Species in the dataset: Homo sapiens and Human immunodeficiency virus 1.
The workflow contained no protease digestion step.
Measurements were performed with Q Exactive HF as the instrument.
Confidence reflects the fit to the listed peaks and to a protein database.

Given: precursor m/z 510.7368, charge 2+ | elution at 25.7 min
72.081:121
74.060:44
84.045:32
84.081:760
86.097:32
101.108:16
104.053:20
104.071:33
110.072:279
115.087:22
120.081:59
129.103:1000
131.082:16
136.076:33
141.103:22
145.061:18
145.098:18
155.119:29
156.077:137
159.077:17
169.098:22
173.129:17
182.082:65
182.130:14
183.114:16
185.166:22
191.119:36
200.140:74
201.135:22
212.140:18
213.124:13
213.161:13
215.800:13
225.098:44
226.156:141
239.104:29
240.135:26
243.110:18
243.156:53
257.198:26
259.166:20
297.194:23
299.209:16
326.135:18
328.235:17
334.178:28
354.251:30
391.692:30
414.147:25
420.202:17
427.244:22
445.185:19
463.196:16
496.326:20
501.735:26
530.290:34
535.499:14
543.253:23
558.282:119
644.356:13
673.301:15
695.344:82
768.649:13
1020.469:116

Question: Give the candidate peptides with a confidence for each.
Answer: RAAQMHSGY, probability 98%

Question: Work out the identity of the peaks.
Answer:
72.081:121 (?)
74.060:44 (?)
84.045:32 (imm(Q-NH3))
84.081:760 (?)
86.097:32 (?)
101.108:16 (?)
104.053:20 (imm(M))
104.071:33 (?)
110.072:279 (imm(H))
115.087:22 (?)
120.081:59 (?)
129.103:1000 (?)
131.082:16 (?)
136.076:33 (imm(Y))
141.103:22 (?)
145.061:18 (?)
145.098:18 (?)
155.119:29 (?)
156.077:137 (?)
159.077:17 (?)
169.098:22 (?)
173.129:17 (?)
182.082:65 (y1)
182.130:14 (?)
183.114:16 (?)
185.166:22 (?)
191.119:36 (?)
200.140:74 (?)
201.135:22 (?)
212.140:18 (?)
213.124:13 (?)
213.161:13 (?)
215.800:13 (?)
225.098:44 (?)
226.156:141 (?)
239.104:29 (y2)
240.135:26 (?)
243.110:18 (?)
243.156:53 (?)
257.198:26 (?)
259.166:20 (?)
297.194:23 (?)
299.209:16 (?)
326.135:18 (y3)
328.235:17 (?)
334.178:28 (?)
354.251:30 (?)
391.692:30 (b7++)
414.147:25 (?)
420.202:17 (b8++)
427.244:22 (b4)
445.185:19 (y4-H2O)
463.196:16 (y4)
496.326:20 (?)
501.735:26 (p-H2O++)
530.290:34 (a5)
535.499:14 (?)
543.253:23 (?)
558.282:119 (b5)
644.356:13 (?)
673.301:15 (?)
695.344:82 (b6)
768.649:13 (?)
1020.469:116 (p)